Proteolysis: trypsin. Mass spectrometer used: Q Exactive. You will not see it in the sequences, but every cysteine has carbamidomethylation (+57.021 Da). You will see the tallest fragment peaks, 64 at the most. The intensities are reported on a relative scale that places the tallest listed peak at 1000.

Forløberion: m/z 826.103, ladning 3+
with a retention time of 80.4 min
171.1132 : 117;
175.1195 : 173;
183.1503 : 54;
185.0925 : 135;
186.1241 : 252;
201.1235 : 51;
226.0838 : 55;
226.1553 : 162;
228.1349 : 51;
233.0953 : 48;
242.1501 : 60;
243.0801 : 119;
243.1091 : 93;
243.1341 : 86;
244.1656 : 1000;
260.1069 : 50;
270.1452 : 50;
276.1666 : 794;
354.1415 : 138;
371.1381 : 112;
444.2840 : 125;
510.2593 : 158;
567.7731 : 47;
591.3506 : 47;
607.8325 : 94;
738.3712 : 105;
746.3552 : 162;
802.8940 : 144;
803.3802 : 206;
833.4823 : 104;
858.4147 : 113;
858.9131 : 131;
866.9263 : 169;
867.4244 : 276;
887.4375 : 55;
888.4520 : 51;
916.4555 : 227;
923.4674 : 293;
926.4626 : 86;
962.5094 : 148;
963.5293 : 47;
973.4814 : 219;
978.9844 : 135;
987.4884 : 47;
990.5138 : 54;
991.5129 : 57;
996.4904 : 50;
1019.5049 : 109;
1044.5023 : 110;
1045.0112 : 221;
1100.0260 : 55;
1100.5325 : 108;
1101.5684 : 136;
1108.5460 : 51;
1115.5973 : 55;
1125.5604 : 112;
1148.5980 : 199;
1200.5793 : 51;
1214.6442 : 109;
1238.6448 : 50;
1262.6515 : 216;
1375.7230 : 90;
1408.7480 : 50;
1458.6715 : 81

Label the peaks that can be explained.
244.1656	y2
186.1241	b2
916.4555	b9
973.4814	b10
1262.6515	y10
803.3802	b8
1148.5980	y9
226.1553	y2-H2O
746.3552	b7
962.5094	y8
1101.5684	b11
444.2840	y4
1214.6442	b12
833.4823	y7
607.8325	b12^2
1375.7230	y11
228.1349	internal GLG
1108.5460	b20-NH3^2
1238.6448	precursor^2
591.3506	y5

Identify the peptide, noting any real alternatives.
KGSINMDGLGKINWEELFSLPK
Confidence in the match: 0.99
Also possible: none found